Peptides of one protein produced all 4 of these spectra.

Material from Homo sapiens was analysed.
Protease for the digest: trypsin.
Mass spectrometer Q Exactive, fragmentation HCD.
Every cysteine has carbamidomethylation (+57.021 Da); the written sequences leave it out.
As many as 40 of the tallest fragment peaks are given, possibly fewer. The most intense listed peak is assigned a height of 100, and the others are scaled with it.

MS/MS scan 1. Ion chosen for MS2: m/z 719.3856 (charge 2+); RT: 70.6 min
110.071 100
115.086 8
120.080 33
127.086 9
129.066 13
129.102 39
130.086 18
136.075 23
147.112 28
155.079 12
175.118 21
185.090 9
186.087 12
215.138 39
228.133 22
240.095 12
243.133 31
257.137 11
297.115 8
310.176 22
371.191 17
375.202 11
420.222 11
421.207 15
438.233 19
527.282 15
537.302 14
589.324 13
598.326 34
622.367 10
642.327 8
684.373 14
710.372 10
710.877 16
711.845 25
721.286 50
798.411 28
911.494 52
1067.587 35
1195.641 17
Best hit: IEQGVLNFVQYK
Est. probability: 99%
What each peak is:
- 120.080: immonium F
- 129.102: y1-H2O
- 130.086: y1-NH3
- 136.075: immonium Y
- 147.112: y1
- 186.087: int QG
- 215.138: a2
- 228.133: int LN
- 243.133: b2
- 310.176: y2
- 371.191: b3
- 375.202: int LNF
- 420.222: y3-H2O
- 421.207: y3-NH3
- 438.233: y3
- 527.282: b5
- 537.302: y4
- 598.326: y10++
- 684.373: y5
- 710.877: parent-NH3++
- 798.411: y6
- 911.494: y7
- 1067.587: y9
- 1195.641: y10

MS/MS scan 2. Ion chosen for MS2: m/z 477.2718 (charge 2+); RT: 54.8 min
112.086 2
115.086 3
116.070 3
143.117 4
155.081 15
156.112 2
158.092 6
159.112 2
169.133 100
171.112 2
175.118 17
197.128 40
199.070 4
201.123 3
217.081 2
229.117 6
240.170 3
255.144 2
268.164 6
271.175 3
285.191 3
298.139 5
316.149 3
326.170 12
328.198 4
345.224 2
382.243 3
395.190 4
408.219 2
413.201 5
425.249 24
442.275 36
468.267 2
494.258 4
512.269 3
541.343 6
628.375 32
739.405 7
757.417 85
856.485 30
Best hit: PVESVPGIR
Est. probability: 99%
What each peak is:
- 112.086: immonium R-NH3
- 143.117: int GI-CO
- 155.081: int PG
- 158.092: y1-NH3
- 169.133: a2
- 171.112: int GI
- 175.118: y1
- 197.128: b2
- 199.070: int ES-H2O
- 201.123: int VE-CO
- 217.081: int ES
- 229.117: int VE
- 268.164: int PGI
- 271.175: y5++
- 298.139: int VES-H2O
- 316.149: int VES
- 326.170: b3
- 328.198: y3-NH3
- 345.224: y3
- 395.190: b4-H2O
- 413.201: b4
- 425.249: y4-NH3
- 442.275: y4
- 468.267: parent-H2O++
- 494.258: b5-H2O
- 512.269: b5
- 541.343: y5
- 628.375: y6
- 739.405: y7-H2O
- 757.417: y7
- 856.485: y8

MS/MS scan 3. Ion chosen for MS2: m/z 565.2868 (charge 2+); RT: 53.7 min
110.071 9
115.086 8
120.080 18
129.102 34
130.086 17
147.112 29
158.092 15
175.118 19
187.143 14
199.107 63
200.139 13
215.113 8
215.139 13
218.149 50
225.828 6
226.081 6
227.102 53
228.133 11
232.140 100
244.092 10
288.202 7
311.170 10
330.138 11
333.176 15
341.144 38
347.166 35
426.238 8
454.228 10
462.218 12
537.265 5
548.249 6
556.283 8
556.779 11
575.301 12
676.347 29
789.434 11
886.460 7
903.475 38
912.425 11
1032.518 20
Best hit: PENLTLEDAK
Est. probability: 99%
What each peak is:
- 129.102: y1-H2O
- 130.086: y1-NH3
- 147.112: y1
- 187.143: int LT-CO
- 199.107: a2
- 200.139: y2-H2O
- 215.139: int LT
- 218.149: y2
- 226.081: int EN-H2O
- 227.102: b2
- 228.133: int NL
- 244.092: int EN
- 333.176: y3
- 341.144: b3
- 454.228: b4
- 462.218: y4
- 537.265: b5-H2O
- 556.283: parent-H2O++
- 556.779: parent-NH3++
- 575.301: y5
- 676.347: y6
- 789.434: y7
- 903.475: y8
- 912.425: b8
- 1032.518: y9

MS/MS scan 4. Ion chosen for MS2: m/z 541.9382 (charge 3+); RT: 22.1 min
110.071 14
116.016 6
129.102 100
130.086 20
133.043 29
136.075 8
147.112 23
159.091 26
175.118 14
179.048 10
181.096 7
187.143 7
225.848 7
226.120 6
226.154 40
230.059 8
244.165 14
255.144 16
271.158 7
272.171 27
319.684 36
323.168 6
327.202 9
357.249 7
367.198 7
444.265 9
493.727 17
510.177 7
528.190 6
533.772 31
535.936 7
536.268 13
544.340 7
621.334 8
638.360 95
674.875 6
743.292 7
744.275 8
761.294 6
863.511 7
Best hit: CN(+0.98)GWKNPKPPTAPR
Est. probability: 98%
What each peak is:
- 133.043: a1
- 159.091: immonium W
- 175.118: y1
- 226.154: int PK
- 255.144: y2-NH3
- 271.158: y5++
- 272.171: y2
- 319.684: y6++
- 367.198: int PPTA
- 493.727: b8++
- 535.936: parent-H2O+++
- 536.268: parent-NH3+++
- 621.334: y6-NH3
- 638.360: y6
- 674.875: y12++
- 743.292: b6-H2O
- 744.275: b6-NH3
- 761.294: b6
- 863.511: y8

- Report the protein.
  Histone acetyltransferase KAT2A (KAT2A, Q92830).

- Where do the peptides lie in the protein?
  CNGWKNPKPPTAPR (120-133), IEQGVLNFVQYK (231-242), PENLTLEDAK (437-446), PVESVPGIR (704-712).

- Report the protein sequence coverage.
  Of the 837 residues in the protein, the peptides cover 45, or 5%.